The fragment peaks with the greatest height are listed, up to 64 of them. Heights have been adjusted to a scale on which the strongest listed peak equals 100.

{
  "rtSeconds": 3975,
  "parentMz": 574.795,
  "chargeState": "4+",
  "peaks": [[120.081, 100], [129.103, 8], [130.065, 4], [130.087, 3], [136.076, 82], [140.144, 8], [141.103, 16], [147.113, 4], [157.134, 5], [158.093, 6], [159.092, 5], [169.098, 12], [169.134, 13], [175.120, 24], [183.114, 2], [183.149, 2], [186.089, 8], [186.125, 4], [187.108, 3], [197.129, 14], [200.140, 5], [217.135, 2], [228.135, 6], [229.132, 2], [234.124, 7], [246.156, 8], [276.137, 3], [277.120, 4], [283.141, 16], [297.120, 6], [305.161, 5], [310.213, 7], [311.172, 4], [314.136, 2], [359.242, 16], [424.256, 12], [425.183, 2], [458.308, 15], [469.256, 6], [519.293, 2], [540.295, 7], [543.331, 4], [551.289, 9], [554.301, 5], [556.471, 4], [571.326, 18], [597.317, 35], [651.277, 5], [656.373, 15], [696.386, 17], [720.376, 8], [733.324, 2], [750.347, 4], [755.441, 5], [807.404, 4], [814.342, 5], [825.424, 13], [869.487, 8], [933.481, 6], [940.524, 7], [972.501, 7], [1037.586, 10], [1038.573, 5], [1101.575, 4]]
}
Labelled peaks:
  175.120 y1+
  246.156 y2+
  359.242 y3+
  458.308 y4+
  720.376 y6+
  933.481 y8+
  1101.575 y10+
  551.289 y10++
  197.129 b2+
  310.213 b3+
  424.256 b4+
  571.326 b5+
  158.093 y1-NH3+
  229.132 y2-NH3+
  656.373 y6-CH4SO+
  755.441 y7-CH4SO+
  869.487 y8-CH4SO+
  940.524 y9-CH4SO+
  519.293 y10-CH4SO++
  554.301 b5-NH3+
  169.134 a2+
  543.331 a5+
  141.103 int PA-CO
  169.098 int PA
  186.089 int AN
  200.140 int LN-CO
  228.135 int LN
  283.141 int PAN
  425.183 int NFY
  120.081 Imm-F
  136.076 Imm-Y
Possible peptides:
#1 PVLNFYEANFPANVM[Oxidation]DVIAR - 99%
Modifications: oxidation on M15
Chemical formula: C105H158N26O30S
Calculated monoisotopic mass: 2295.1358 Da
Intensity explained: 69%
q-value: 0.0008
Source protein: Probable ATP-dependent RNA helicase DDX5 (DDX5, P17844)
Species: Homo sapiens
Neutral mass: 2295.151 Da
Order taken from the database: P1-V2, Y6-F10, P11-A12, N13-V14, M15-D16

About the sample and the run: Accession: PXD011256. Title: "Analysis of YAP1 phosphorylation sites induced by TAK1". The specimen is from Homo sapiens. Anti-Flag immunoprecipitation of YAP from transfected HEK293T cells, trypsin digestion 16 h, C18 ZipTip desalting; nano-LC (Easy nLC, 12 cm C18 1.9 µm column) on LTQ Orbitrap Elite; label-free phosphosite quantitation by extracted ion chromatograms. The sample: strain: HEK293T; material: cells; genotype: Flag-YAP with HA-TAK1 overexpression; extract: anti-Flag immunoprecipitate (YAP). Enzymatic digestion was performed using trypsin. Instrument: LTQ Orbitrap Elite; fragmentation: HCD.